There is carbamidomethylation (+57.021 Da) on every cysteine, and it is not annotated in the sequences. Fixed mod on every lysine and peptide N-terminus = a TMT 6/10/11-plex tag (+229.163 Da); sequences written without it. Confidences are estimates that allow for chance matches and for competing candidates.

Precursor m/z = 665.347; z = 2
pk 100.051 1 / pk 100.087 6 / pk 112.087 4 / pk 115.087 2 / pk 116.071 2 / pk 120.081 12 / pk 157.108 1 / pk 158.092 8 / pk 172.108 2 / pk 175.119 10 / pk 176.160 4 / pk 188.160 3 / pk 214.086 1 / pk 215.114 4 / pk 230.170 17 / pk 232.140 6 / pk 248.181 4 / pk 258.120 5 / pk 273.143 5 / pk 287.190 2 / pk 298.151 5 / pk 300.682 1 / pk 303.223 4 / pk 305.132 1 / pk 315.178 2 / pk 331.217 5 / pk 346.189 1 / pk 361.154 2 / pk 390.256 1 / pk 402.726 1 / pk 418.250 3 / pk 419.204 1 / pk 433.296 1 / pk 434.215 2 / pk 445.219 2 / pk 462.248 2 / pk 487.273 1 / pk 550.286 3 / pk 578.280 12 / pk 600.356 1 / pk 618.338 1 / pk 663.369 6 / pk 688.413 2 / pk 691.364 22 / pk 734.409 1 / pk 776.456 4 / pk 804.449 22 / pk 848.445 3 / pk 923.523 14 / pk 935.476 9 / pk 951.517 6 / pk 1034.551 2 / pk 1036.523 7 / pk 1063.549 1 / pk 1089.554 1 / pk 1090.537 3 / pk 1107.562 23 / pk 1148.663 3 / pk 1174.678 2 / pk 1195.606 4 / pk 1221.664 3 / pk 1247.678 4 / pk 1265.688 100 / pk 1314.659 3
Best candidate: TSCLLFM(+15.99)GR, 0.99
Modified residues: oxidation on M7; Calculated mass: 1328.6784 Da; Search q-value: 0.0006; Protein match: Heparin cofactor 2 (SERPIND1, P05546); Protein positions: 484-492; Taxon: Homo sapiens; Observed mass: 1328.679 Da; Stretches of unproven order: none
Annotation: immonium R-NH3 at 112.087; immonium F at 120.081; y(1)-H2O at 157.108; y(1)-NH3 at 158.092; y(1) at 175.119; y(2)-NH3 at 215.114; whole tag at 230.170; y(2) at 232.140; a(1) at 303.223; y(3)-CH4SO at 315.178; b(1) at 331.217; int. SCL at 361.154; a(2) at 390.256; b(2) at 418.250; y(4)-CH4SO at 462.248; a(3) at 550.286; b(3) at 578.280; a(4) at 663.369; y(6)-CH4SO at 688.413; b(4) at 691.364; a(5) at 776.456; b(5) at 804.449; y(7)-CH4SO at 848.445; a(6) at 923.523; y(8)-CH4SO at 935.476; b(6) at 951.517; b(7)-CH4SO at 1034.551

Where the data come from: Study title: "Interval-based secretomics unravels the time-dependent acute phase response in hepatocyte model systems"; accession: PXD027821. This one is from Homo sapiens. The study measures time-resolved protein secretion of the hepatocyte cell lines HepG2 and HepaRG after acute-phase stimulation with IL1b or IL6, using short serum-free collection windows over several days. It also tests ADAM and matrix metalloprotease inhibitors, such as TAPI-0, for their effect on cell surface shedding. Samples were multiplexed with TMT labels. The sample: material: secretome (cell culture supernatant). Digest: trypsin. For these measurements the instrument was Q Exactive.